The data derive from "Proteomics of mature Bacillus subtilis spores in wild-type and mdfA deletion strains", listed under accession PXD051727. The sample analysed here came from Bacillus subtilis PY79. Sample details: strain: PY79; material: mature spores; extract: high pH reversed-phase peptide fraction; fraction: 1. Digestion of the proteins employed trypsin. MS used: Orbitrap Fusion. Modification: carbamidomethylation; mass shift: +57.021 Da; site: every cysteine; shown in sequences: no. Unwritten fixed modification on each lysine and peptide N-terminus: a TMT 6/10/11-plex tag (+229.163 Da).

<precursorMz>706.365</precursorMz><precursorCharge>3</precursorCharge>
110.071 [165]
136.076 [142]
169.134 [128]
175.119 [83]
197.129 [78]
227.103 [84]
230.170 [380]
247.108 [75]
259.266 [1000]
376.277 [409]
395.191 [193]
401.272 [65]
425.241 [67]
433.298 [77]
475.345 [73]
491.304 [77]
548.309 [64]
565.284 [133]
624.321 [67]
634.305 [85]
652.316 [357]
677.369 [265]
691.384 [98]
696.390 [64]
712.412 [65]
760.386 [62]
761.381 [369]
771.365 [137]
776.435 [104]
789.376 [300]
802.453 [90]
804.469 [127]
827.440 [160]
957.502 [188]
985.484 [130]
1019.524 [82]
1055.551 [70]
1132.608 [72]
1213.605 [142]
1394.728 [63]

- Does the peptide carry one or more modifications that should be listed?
  The answer is no.

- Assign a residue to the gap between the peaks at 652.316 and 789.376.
  Taking the difference yields 137.060, in agreement with histidine (H), residue mass 137.059.

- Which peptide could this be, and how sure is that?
  DGYSHPVLDQVGEDK
ID confidence: 0.99

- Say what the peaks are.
  376.277 y1+ | 491.304 y2+ | 677.369 y4+ | 776.435 y5+ | 1019.524 y7+ | 1132.608 y8+ | 565.284 b3+ | 652.316 b4+ | 789.376 b5+ | 395.191 b5++ | 1213.605 b9+ | 634.305 b4-H2O+ | 771.365 b5-H2O+ | 624.321 a4+ | 761.381 a5+ | 169.134 internal-PV-CO | 197.129 internal-PV | 425.241 internal-PVLD | 110.071 immonium H | 136.076 immonium Y | 230.170 whole tag